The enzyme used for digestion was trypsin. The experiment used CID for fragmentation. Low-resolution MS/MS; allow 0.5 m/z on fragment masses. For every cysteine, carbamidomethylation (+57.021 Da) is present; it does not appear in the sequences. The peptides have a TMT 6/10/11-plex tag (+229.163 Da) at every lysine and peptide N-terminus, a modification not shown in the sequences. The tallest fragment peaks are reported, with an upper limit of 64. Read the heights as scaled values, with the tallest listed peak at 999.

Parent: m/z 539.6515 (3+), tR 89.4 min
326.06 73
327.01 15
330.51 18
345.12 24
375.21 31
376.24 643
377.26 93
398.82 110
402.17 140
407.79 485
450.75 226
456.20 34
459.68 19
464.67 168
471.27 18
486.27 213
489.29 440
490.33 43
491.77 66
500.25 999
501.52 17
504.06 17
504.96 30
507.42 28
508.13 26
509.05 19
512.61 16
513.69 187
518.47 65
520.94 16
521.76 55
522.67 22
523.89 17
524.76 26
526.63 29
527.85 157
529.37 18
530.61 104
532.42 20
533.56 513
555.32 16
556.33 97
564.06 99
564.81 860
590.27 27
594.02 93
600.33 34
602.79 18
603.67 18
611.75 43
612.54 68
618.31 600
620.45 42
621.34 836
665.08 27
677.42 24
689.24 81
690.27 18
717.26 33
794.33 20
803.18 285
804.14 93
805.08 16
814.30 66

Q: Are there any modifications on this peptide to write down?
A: Nope.

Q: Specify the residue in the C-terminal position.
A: K (lysine).

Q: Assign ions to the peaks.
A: y1 (376.24); y2 (489.29); y3 (618.31); y4 (717.26); y5²⁺ (407.79); y6²⁺ (464.67); b4 (689.24); b5 (803.18); b5²⁺ (402.17); b6²⁺ (450.75); b7²⁺ (500.25); b8²⁺ (564.81); b9²⁺ (621.34); y3-H2O (600.33); y5-H2O²⁺ (398.82); prec-H2O³⁺ (533.56); y1+i (377.26); y2+i (490.33); b4+i (690.27); b5+i (804.14)

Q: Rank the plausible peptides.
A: SFPQNPVELK - 99%

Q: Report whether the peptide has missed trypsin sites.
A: Zero missed sites.